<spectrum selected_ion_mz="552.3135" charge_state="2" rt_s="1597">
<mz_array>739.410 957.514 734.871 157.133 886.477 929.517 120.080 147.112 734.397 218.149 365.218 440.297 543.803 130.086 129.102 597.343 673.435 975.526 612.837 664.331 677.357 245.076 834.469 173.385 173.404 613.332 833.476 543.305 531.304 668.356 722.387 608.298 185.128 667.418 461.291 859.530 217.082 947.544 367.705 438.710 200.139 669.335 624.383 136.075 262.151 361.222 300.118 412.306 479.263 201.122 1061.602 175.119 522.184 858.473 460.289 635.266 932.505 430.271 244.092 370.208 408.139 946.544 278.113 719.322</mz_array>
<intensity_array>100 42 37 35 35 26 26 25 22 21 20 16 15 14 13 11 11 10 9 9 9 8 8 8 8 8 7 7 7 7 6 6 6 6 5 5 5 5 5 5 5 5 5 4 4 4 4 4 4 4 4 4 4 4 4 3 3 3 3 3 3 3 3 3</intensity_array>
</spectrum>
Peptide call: RLGLPSDFAK
Est. probability: 99%
Modified residues: none; Chemical formula: C50H82N14O14; Calculated monoisotopic mass: 1102.6135 Da; Precursor error: -0.9 ppm; Intensity explained: 56%; Measured neutral mass: 1102.612 Da
Explained peaks:
| m/z | ion |
|---|---|
| 120.080 | immonium F |
| 129.102 | y1-H2O |
| 130.086 | y1-NH3 |
| 147.112 | y1 |
| 200.139 | y2-H2O |
| 201.122 | y2-NH3 |
| 218.149 | y2 |
| 300.118 | internal-PSD |
| 365.218 | y3 |
| 370.208 | b7++ |
| 412.306 | a4 |
| 440.297 | b4 |
| 479.263 | b9++ |
| 543.305 | precursor-H2O++ |
| 543.803 | precursor-NH3++ |
| 624.383 | b6 |
| 664.331 | y6 |
| 722.387 | b7-NH3 |
| 739.410 | b7 |
| 886.477 | b8 |
| 929.517 | y9-H2O |
| 957.514 | b9 |

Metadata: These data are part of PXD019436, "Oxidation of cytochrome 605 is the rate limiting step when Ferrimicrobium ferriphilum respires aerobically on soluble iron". The sample was prepared from Ferrimicrobium acidiphilum DSM 19497. Sample details: run type: fraction series; strain: DSM 19497; material: cells; fraction: basic reverse phase fraction 10. Enzyme: trypsin. Data were collected with HCD fragmentation on Orbitrap Fusion.